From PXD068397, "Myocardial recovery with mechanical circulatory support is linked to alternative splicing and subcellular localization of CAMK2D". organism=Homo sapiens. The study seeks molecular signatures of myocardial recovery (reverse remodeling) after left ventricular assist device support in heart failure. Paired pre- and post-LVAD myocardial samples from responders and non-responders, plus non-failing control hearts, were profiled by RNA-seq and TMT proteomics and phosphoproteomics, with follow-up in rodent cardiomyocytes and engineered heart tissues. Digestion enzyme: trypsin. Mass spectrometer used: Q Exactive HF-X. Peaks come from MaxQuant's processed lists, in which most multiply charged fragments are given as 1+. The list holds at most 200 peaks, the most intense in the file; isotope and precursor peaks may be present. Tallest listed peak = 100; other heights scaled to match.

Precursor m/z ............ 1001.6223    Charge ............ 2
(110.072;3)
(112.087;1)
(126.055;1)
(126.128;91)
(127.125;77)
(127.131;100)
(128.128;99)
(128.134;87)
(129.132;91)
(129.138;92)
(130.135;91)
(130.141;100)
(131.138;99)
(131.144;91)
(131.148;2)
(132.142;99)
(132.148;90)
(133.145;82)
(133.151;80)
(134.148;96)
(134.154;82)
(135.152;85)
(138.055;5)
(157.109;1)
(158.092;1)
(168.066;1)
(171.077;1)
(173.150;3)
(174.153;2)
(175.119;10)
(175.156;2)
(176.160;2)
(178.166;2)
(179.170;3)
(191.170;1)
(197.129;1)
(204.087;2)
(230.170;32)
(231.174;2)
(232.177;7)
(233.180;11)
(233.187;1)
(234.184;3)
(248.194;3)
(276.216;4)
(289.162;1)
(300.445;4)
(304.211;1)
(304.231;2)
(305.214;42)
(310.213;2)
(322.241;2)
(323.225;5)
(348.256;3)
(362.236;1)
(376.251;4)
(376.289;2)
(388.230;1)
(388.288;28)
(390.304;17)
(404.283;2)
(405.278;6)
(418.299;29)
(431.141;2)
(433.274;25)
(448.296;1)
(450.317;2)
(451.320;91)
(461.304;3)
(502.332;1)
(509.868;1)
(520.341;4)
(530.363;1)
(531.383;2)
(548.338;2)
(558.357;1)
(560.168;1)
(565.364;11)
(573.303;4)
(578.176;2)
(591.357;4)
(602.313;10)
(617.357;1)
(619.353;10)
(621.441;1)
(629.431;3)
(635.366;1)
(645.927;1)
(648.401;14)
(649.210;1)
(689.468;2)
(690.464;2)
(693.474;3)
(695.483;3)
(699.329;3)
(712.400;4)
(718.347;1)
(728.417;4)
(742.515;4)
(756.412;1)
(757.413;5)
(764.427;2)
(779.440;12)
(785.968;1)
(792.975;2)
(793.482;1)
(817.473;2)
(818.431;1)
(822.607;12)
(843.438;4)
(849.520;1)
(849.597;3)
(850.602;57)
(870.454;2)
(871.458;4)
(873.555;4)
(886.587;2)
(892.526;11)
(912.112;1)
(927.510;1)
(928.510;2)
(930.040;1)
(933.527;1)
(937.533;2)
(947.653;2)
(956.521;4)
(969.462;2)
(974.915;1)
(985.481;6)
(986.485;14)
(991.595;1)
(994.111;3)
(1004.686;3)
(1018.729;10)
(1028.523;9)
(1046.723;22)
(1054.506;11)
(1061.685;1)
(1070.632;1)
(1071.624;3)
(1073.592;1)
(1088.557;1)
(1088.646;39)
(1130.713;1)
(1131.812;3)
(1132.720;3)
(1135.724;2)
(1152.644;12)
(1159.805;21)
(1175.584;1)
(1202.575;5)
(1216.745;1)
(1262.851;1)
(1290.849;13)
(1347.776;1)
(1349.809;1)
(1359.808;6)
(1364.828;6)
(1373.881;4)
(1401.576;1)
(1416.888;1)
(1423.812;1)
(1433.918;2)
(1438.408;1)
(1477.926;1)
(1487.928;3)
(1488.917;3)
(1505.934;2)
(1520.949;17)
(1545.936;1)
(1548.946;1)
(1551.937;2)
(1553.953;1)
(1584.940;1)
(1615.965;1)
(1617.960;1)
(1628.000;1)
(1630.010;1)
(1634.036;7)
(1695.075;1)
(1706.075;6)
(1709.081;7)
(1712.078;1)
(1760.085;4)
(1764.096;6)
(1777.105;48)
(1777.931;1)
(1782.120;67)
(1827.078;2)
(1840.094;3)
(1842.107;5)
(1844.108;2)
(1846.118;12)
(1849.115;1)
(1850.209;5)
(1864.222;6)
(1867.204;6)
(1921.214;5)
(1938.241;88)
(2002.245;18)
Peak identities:
ion	m/z
reporter	126.128
reporter	127.125
reporter	127.131
reporter	128.128
reporter	128.134
reporter	129.132
reporter	129.138
reporter	130.135
reporter	130.141
reporter	131.138
reporter	131.144
reporter	131.148
reporter	132.142
reporter	132.148
reporter	133.145
reporter	133.151
reporter	134.148
reporter	134.154
reporter	135.152
whole tag	305.214
internal PVL	310.213
a1	390.304
b1	418.299
y1	451.320
y2-17	548.338
y2	565.364
internal K(tmtpro)PV	629.431
b6^2	645.927
y3-64	648.401
y3	712.400
internal K(tmtpro)PVL	742.515
y4-64	779.440
y8^2	792.975
y8^2 isotope	793.482
a2	822.607
y4	843.438
b2	850.602
y5-64	892.526
b3	947.653
y5	956.521
y6-64	991.595
a4	1018.729
b4	1046.723
y7-64	1088.646
a5	1131.812
y7	1152.644
b5	1159.805
a6	1262.851
b6	1290.849
b7-64	1373.881
b8-64	1487.928
y8-64	1520.949
b8	1551.937
y8	1584.940
precursor	2002.245
Likeliest peptide: (tmtpro)-IK(tmtpro)PVLMM(ox)NK(tmtpro)
Confidence in the match: secure, 99%
PTMs: a TMTpro tag on the N-terminus, a TMTpro tag on K2, oxidation on M7 and a TMTpro tag on K9
Precursor error: +0.0 ppm
Intensity explained: 75%
Bond coverage: 8 of 8
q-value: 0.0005
Source protein: Elongation factor 2 (EEF2, P13639)
Taxon: Homo sapiens
Precursor neutral mass: 2001.230 Da
Order not fixed by the main ion series: none